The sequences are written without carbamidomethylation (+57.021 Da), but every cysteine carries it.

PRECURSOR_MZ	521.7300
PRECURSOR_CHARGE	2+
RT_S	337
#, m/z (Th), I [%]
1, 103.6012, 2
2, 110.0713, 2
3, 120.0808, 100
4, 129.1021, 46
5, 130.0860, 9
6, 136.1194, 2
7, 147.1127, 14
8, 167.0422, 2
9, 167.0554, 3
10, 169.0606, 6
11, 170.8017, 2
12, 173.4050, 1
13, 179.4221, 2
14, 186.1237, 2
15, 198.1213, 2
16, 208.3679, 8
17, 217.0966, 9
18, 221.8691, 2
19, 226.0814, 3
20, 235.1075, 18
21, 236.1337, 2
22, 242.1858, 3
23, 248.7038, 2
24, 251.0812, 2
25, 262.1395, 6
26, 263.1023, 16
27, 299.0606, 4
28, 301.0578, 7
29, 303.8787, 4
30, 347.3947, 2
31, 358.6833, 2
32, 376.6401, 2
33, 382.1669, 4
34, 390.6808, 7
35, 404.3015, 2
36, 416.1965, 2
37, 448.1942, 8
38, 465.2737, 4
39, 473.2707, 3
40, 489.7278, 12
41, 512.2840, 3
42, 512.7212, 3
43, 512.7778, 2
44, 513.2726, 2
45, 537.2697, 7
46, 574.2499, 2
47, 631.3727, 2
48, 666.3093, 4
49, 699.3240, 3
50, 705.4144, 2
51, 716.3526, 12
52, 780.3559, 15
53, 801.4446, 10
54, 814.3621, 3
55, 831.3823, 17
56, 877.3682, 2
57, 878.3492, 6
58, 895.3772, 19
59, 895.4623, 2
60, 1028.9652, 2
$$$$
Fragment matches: 120.0808 (immonium F), 129.1021 (y1-H2O), 895.3772 (y7), 235.1075 (a2), 831.3823 (y7-CH4SO), 263.1023 (b2), 780.3559 (y6), 147.1127 (y1), 489.7278 (precursor-CH4SO++), 716.3526 (y6-CH4SO), 130.0860 (y1-NH3), 448.1942 (y7++), 390.6808 (y6++), 537.2697 (y4), 262.1395 (y2), 666.3093 (y5), 382.1669 (y6-NH3++), 473.2707 (y4-CH4SO), 512.7212 (precursor-H2O++), 877.3682 (y7-H2O), 416.1965 (y7-CH4SO++), 358.6833 (y6-CH4SO++)
Possible sequences:
  FDNEM[Oxidation]KDK (99%)
Modified residues: oxidation on M5
Calculated monoisotopic mass: 1041.4437 Da
Error: +1.7 ppm
Bond coverage: 6 of 7
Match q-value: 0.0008
Neutral mass: 1041.445 Da
Order not shown by the fragments: M5-K6

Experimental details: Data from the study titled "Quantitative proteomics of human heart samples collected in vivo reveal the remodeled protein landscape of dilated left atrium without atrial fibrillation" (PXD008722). Material from Homo sapiens was analysed. Sample conditions: material: right atrium biopsy; clinical group: mitral valve regurgitation; fraction: 5. Proteins were proteolysed with trypsin. Spectra from Q Exactive, fragmentation method HCD.